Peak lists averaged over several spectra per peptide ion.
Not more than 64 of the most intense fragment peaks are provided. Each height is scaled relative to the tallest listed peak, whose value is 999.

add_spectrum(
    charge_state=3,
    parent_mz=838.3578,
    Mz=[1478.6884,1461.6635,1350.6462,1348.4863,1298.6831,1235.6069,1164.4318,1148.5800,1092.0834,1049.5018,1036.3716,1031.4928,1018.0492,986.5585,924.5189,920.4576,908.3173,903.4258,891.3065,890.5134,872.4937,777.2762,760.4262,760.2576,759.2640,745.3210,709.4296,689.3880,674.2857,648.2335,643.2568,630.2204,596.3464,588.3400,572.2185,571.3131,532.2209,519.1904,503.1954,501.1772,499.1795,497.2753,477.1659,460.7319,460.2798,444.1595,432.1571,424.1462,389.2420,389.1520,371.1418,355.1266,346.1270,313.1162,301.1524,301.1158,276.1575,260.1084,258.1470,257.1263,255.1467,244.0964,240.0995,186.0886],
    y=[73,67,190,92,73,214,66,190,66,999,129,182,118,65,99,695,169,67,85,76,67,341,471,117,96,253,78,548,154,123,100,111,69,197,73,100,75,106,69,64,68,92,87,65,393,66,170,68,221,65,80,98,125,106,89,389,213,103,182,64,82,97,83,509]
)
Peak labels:
- 276.1575: y2 +EK
- 389.2420: y3 +L
- 460.2798: y4 +A
- 588.3400: y5 +Q
- 689.3880: y6 +T
- 760.4262: y7 +A
- 920.4576: y8 +C[+57.0215]
- 460.7319: y8(2+)
- 1049.5018: y9 +E
- 1148.5800: y10 +V
- 1235.6069: y11 +S
- 186.0886: b2 +NA
- 301.1158: b3 +D
- 432.1571: b4 +M
- 519.1904: b5 +S
- 648.2335: b6 +E
- 777.2762: b7 +E
- 908.3173: b8 +M
- 1036.3716: b9 +Q
- 1164.4318: b10 +Q
- 258.1470: y2-H2O
- 571.3131: y5-NH3
- 903.4258: y8-NH3
- 1031.4928: y9-H2O
- 501.1772: b5-H2O
- 630.2204: b6-H2O
- 759.2640: b7-H2O
- 760.2576: b7-NH3
- 1348.4863: b12-NH3
- 257.1263: internal-QQ
- 260.1084: internal-MQ
- 301.1524: internal-NSV
- 346.1270: internal-SEE
- 371.1418: internal-EMQ-H2O
- 389.1520: internal-EMQ
- 477.1659: internal-MSEE
First choice: NADMSEEMQQNSVEC[+57.0215]ATQALEK
Conf.: confident, 99%
Mods: carbamidomethylation on C15; Matched intensity: 75%; Cleavages seen: 19 of 21; Order taken from the database: N1-A2, E21-K22

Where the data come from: The sample derives from Mus musculus. The technique used to fragment the peptides was HCD.